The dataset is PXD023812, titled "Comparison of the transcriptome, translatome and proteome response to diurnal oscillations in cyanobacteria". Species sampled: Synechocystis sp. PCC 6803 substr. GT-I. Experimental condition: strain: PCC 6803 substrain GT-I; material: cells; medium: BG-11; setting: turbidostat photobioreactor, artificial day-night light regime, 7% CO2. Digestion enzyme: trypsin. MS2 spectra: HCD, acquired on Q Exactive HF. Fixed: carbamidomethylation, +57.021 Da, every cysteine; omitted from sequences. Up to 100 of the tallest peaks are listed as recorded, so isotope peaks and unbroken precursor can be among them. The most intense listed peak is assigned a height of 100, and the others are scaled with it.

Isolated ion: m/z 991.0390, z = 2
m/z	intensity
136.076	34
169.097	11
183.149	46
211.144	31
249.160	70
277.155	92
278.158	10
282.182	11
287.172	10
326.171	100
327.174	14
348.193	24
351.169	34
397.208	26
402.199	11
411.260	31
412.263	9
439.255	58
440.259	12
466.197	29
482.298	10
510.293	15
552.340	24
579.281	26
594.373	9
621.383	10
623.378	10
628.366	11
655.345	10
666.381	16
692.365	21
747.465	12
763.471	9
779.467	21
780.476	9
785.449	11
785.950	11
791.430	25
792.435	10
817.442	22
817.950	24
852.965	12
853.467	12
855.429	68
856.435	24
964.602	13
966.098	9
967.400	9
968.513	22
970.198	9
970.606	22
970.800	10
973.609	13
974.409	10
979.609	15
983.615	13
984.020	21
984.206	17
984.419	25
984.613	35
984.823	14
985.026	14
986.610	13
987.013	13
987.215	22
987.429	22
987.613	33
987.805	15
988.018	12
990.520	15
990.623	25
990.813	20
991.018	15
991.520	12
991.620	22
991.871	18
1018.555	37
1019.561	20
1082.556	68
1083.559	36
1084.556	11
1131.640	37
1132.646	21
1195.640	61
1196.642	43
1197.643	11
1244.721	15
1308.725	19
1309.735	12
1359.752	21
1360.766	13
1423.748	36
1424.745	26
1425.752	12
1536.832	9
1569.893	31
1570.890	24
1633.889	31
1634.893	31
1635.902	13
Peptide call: LYAPLDIINIYLLDGM(+15.99)K
Match confidence: firm, 99%
Precursor error: -0.4 ppm | Explained intensity: 67% | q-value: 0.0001 | Protein: Methionine synthase (metH, Q55786) | Taxon: Synechocystis sp. | Residues the ladder does not order: L1-Y2, G15-K17
What each peak is: 136.08 imm. Y, 249.16 a2, 277.16 b2, 278.16 b2 isotope, 282.18 internal APL, 287.17 y3-CH4SO, 326.17 internal PLD, 327.17 internal PLD isotope, 348.19 b3, 351.17 y3, 397.21 internal APLD, 402.20 y4-CH4SO, 439.26 internal PLDI, 440.26 internal PLDI isotope, 466.20 y4, 552.34 internal PLDII, 579.28 y5, 628.37 y6-CH4SO, 655.35 b6-H2O, 666.38 internal PLDIIN, 692.37 y6, 785.45 y14-CH4SO²⁺, 785.95 y14-CH4SO²⁺ isotope, 791.43 y7-CH4SO, 792.44 y7-CH4SO isotope, 817.44 y14²⁺, 817.95 y14²⁺ isotope, 852.97 y15²⁺, 853.47 y15²⁺ isotope, 855.43 y7, 856.44 y7 isotope, 968.51 y8, 1018.56 y9-CH4SO, 1019.56 y9-CH4SO isotope, 1082.56 y9, 1083.56 y9 isotope, 1084.56 y9 2nd isotope, 1131.64 y10-CH4SO, 1132.65 y10-CH4SO isotope, 1195.64 y10, 1196.64 y10 isotope, 1197.64 y10 2nd isotope, 1244.72 y11-CH4SO, 1308.73 y11, 1309.74 y11 isotope, 1359.75 y12-CH4SO, 1360.77 y12-CH4SO isotope, 1423.75 y12, 1424.75 y12 isotope, 1425.75 y12 2nd isotope, 1536.83 y13, 1569.89 y14-CH4SO, 1570.89 y14-CH4SO isotope, 1633.89 y14, 1634.89 y14 isotope, 1635.90 y14 2nd isotope